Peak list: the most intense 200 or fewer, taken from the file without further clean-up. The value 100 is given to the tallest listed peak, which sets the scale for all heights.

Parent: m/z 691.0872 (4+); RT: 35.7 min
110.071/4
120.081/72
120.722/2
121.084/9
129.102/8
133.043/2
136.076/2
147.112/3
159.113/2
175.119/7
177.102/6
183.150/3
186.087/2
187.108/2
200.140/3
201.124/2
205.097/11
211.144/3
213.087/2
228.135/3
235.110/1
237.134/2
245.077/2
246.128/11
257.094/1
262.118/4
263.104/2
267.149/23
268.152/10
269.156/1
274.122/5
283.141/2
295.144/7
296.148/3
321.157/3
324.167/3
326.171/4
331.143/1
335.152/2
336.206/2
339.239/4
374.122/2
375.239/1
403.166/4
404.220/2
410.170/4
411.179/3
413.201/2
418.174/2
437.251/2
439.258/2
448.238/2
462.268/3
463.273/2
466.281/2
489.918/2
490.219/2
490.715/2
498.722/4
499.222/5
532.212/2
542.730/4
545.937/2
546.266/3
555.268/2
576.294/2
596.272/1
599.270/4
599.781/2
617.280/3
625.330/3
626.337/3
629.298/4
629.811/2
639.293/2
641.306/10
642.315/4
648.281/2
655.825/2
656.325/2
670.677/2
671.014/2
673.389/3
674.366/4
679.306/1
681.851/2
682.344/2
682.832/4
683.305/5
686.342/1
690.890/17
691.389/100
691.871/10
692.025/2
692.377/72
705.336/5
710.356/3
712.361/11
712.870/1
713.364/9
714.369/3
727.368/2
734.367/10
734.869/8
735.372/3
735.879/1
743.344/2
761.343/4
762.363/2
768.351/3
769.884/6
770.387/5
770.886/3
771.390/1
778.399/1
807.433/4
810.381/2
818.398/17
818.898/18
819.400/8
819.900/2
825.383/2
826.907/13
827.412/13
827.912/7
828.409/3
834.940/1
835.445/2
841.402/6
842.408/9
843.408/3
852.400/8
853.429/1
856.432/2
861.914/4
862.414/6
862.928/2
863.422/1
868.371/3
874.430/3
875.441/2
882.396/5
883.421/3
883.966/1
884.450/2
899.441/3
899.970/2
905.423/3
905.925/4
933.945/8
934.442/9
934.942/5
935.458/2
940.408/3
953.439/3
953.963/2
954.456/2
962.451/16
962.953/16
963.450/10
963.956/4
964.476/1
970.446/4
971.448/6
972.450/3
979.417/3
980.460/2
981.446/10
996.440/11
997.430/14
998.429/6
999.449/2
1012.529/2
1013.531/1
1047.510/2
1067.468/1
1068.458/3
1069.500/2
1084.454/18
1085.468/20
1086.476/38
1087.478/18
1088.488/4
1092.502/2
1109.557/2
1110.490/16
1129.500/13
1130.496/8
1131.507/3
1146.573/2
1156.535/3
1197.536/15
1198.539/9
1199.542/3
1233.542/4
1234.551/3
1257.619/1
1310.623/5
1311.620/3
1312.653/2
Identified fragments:
- 147.112: y1
- 641.306: y5
- 321.157: y5²⁺
- 1129.500: y9
- 629.298: y10²⁺
- 734.367: y12²⁺
- 489.918: y12³⁺
- 769.884: y13²⁺
- 826.907: y14²⁺
- 187.108: b2
- 324.167: b3
- 437.251: b4
- 768.351: b7
- 882.396: b8
- 996.440: b9
- 498.722: b9²⁺
- 555.268: b10²⁺
- 129.102: y1-H2O
- 818.398: y14-NH3²⁺
- 979.417: b9-NH3
- 1092.502: b10-NH3
- 546.266: b10-H2O²⁺
- 639.293: b12-NH3²⁺
- 856.432: b16-H2O²⁺
- 159.113: a2
- 283.141: NAP internal
- 339.239: PIK internal
- 110.071: immonium H
- 120.081: immonium F
- 121.084: immonium F iso1
- 499.222: b9²⁺ iso1
- 734.869: y12²⁺ iso1
- 735.372: y12²⁺ iso2
- 735.879: y12²⁺ iso3
- 770.387: y13²⁺ iso1
- 770.886: y13²⁺ iso2
- 771.390: y13²⁺ iso3
- 818.898: y14-NH3²⁺ iso1
- 819.400: y14-NH3²⁺ iso2
- 819.900: y14-NH3²⁺ iso3
- 827.412: y14²⁺ iso1
- 827.912: y14²⁺ iso2
- 828.409: y14²⁺ iso3
- 1130.496: y9 iso1
- 1131.507: y9 iso2
Candidate sequences:
- SVHLSDENNLNAPIKPFEDPEHMK: high
Modified residues: none | Formula: C120H185N33O40S | Mass error: +0.7 ppm | Explained intensity: 27% | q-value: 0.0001 | Precursor neutral mass: 2760.320 Da | Order not shown by the fragments: S1-V2, S5-E7, P13-I14, P16-D19, P20-M23
Probably co-isolated: FFDEESYSSLR [z=2] - y1 175.119, b2 295.144, b3 410.170, y4 462.268, y5 625.330, y6 712.361, y7 841.402, y8 970.446, y9 1085.468

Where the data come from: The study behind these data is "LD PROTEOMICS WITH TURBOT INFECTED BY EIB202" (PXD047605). Derived from Scophthalmus maximus. The sample: material: liver lipid droplets; time: 48 hours post-injection; treatment: PBS injection (control). The digestion used trypsin. Spectra from Q Exactive HF, fragmentation method HCD.